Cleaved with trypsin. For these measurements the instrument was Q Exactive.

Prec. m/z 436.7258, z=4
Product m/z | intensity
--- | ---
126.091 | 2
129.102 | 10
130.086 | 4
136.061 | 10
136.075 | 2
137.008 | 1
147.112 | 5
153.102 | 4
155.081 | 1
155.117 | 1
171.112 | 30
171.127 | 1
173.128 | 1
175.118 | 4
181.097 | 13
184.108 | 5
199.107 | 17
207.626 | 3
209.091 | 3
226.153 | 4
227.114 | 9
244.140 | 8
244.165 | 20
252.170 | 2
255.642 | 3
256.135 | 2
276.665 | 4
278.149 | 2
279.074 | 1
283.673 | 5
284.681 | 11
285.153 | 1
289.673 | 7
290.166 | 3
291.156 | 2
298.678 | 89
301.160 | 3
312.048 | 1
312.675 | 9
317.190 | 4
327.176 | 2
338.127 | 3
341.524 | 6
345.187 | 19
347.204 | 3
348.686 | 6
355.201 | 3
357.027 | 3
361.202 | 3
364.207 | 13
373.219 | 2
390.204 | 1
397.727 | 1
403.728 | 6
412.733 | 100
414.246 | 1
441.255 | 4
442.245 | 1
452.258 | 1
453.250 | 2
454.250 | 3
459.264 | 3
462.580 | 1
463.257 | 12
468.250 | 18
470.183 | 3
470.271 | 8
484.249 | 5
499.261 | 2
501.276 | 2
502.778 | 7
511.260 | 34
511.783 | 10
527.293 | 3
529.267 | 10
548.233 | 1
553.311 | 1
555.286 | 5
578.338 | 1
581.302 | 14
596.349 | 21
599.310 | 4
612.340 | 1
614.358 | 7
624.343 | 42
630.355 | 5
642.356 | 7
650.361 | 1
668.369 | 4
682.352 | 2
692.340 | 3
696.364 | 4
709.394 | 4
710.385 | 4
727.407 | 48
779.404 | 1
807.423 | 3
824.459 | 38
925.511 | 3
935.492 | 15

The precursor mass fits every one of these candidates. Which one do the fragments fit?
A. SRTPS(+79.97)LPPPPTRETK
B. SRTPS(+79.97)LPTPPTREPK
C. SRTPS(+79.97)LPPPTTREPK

Chosen: B (SRTPS(+79.97)LPTPPTREPK). b and y ions matched: 8 for A, 13 for B and 10 for C.

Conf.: good, 95%
Interpreted peaks: 129.10 is y1-18 | 130.09 is y1-17 | 147.11 is y1 | 171.11 is int. TP-28 | 181.10 is int. TP-18 | 199.11 is int. TP | 226.15 is y2-18 | 227.11 is b2-17 | 244.14 is b2 | 244.17 is y2 | 256.14 is b5-98^2 | 312.68 is b6-98^2 | 317.19 is a3 | 327.18 is b3-18 | 341.52 is y9^3 | 345.19 is b3 | 361.20 is b7-98^2 | 364.21 is y6^2 | 403.73 is y7-18^2 | 412.73 is y7^2 | 452.26 is int. PPTR | 454.25 is y8-18^2 | 463.26 is y8^2 | 484.25 is int. PTRE | 502.78 is y9-18^2 | 511.26 is b5-98 | 511.78 is y9^2 | 581.30 is int. PPTRE | 612.34 is y5-18 | 624.34 is b6-98 | 630.36 is y5 | 650.36 is int. PTPPTR | 709.39 is y6-18 | 710.39 is y6-17 | 727.41 is y6 | 824.46 is y7 | 925.51 is y8